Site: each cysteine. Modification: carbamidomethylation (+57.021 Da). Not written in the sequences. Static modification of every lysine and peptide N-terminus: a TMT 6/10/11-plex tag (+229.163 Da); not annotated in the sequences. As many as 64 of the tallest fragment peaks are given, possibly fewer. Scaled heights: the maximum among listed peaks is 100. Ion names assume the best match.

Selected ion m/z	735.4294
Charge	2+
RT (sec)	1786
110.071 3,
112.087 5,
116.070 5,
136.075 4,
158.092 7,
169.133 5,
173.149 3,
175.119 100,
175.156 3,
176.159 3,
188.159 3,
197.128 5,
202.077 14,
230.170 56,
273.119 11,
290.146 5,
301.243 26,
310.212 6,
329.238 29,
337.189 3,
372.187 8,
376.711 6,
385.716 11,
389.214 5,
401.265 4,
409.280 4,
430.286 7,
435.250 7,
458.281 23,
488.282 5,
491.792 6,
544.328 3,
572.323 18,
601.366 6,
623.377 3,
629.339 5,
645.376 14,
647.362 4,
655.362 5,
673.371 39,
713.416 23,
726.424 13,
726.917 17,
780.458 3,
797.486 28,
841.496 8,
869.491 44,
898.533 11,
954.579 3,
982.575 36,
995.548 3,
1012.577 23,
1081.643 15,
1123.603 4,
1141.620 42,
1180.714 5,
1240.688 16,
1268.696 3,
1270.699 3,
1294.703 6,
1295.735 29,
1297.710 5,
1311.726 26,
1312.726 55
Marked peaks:
- 175.119: y1
- 290.146: y2
- 389.214: y3
- 488.282: y4
- 601.366: y5
- 797.486: y7
- 898.533: y8
- 1012.577: y9
- 1141.620: y10
- 329.238: b1
- 458.281: b2
- 572.323: b3
- 673.371: b4
- 869.491: b6
- 982.575: b7
- 1081.643: b8
- 1180.714: b9
- 1295.735: b10
- 158.092: y1-NH3
- 273.119: y2-NH3
- 372.187: y3-NH3
- 780.458: y7-NH3
- 995.548: y9-NH3
- 1123.603: y10-H2O
- 655.362: b4-H2O
- 301.243: a1
- 430.286: a2
- 544.328: a3
- 645.376: a4
- 841.496: a6
- 954.579: a7
- 726.424: precursor-H2O++
- 726.917: precursor-NH3++
- 169.133: PV-CO internal
- 197.128: PV internal
- 310.212: PVL internal
- 409.280: PVLV internal
- 623.377: PVLVVD internal
- 112.087: imm. R-NH3
- 230.170: tag ion
Interpretation: VENTPVLVVDR - 0.99
Modified residues: only the fixed ones; Chemical formula: C62[13C]4H113N16[15N]O20; Precursor error: -0.7 ppm; Bond coverage: 9 of 10; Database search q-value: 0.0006; Order not shown by the fragments: P5-V6

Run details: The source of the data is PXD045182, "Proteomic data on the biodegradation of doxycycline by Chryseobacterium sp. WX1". The sample was taken from Chryseobacterium sp. P567. Experimental condition: strain: WX1; material: cells; time: 24 h; medium: doxycycline degradation medium. Cleaved with trypsin. For these measurements the instrument was Orbitrap Exploris 480 and fragmentation was done by HCD.